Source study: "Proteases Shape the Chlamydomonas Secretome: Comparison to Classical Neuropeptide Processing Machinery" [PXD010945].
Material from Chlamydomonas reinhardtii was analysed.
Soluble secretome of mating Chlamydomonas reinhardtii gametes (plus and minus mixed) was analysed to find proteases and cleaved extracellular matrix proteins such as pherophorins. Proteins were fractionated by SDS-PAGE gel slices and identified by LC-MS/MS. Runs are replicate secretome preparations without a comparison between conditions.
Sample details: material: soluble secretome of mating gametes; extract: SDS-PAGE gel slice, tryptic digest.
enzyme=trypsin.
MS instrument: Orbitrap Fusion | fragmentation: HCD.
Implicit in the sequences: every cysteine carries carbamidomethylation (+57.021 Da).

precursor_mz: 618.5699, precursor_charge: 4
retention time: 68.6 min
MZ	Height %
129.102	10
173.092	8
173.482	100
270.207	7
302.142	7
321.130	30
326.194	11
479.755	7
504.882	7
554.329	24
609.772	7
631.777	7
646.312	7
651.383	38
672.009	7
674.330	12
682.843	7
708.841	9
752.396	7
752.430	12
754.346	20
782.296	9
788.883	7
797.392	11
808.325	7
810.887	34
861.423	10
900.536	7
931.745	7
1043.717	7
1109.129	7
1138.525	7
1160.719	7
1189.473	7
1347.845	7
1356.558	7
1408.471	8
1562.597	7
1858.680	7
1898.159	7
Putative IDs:
  KLGAEVEEGRDYCIVTPPPGGVK - 0.90
Chemical formula: C108H175N29O35S; Precursor error: -0.9 ppm; Explained intensity: 31%; Bonds covered: 6 of 22; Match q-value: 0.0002; Precursor neutral mass: 2470.250 Da; Residues the ladder does not order: K1-Y12, P18-K23
Peak assignments:
mz,ion
651.38,y7
810.89,b14^2+
554.33,y6
754.35,b13^2+
752.43,y8
674.33,b12^2+
326.19,y7^2+
129.10,y1-H2O